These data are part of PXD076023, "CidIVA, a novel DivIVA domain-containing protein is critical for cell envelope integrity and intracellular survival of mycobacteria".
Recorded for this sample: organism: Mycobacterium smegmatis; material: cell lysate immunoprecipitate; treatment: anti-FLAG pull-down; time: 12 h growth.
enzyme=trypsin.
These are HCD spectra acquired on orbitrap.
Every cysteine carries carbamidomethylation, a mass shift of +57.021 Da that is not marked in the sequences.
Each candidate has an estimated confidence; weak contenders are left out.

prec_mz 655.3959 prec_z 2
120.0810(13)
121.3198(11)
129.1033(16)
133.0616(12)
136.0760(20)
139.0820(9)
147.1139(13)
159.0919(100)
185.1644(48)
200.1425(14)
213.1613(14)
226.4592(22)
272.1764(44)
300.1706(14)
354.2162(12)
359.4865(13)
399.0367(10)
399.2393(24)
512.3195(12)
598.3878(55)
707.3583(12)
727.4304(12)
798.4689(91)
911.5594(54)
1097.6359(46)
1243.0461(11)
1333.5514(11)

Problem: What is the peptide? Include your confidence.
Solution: IVWLAEPLVAAK
Probability correct: 99%
Close rivals: none

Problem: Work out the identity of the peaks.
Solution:
129.1033	y1-18
147.1139	y1
159.0919	W immonium
185.1644	a2
213.1613	b2
272.1764	internal WL-28
300.1706	internal WL
399.2393	b3
512.3195	b4
598.3878	y6
727.4304	y7
798.4689	y8
911.5594	y9
1097.6359	y10